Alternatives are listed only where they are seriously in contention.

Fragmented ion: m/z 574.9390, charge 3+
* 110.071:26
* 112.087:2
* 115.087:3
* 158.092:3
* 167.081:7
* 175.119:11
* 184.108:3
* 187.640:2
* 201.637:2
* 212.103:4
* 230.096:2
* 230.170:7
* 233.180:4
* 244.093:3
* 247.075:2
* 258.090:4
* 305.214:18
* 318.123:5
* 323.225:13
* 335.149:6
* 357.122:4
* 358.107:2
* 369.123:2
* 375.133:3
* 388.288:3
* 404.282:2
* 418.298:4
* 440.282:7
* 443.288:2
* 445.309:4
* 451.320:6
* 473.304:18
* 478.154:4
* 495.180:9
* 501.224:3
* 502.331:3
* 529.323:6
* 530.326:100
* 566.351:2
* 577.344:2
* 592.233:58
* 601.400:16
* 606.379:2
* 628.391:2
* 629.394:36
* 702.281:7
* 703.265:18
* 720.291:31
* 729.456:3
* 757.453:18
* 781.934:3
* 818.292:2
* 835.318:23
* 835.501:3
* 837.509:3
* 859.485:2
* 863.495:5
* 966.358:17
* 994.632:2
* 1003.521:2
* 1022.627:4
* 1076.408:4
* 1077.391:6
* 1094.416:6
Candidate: (tmtpro)-PAGVQMDQPC(cam)C(cam)R (0.99)
Formula: C63[13C]7H116N20[15N]2O22S3; Calculated mass: 1721.7972 Da; Error: -1.2 ppm; Explained intensity: 74%; Bonds covered: 10 of 11; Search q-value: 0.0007; Species: Rattus norvegicus; Neutral mass: 1721.795 Da; Order not shown by the fragments: P1-A2
Fragment annotation: {"y1": 175.119, "y2": 335.149, "y3": 495.180, "y4": 592.233, "y5": 720.291, "y6": 835.318, "y7": 966.358, "y8": 1094.416, "b2": 473.304, "b3": 530.326, "b4": 629.394, "b5": 757.453, "b7": 1003.521, "y1-17": 158.092, "y2-17": 318.123, "y3-17": 478.154, "y5-17": 703.265, "y6-17": 818.292, "y8-18": 1076.408, "y8-17": 1077.391, "a2": 445.309, "a3": 502.331, "a4": 601.400, "a5": 729.456, "int PC(cam)-28": 230.096, "int DQ": 244.093, "int MD": 247.075, "int PC(cam)": 258.090, "int QMD": 375.133, "R-17 immonium": 112.087, "intact tag": 305.214}

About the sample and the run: The analysed material came from Rattus norvegicus. Proteins were subjected to digestion with trypsin. The instrument used was Q Exactive HF.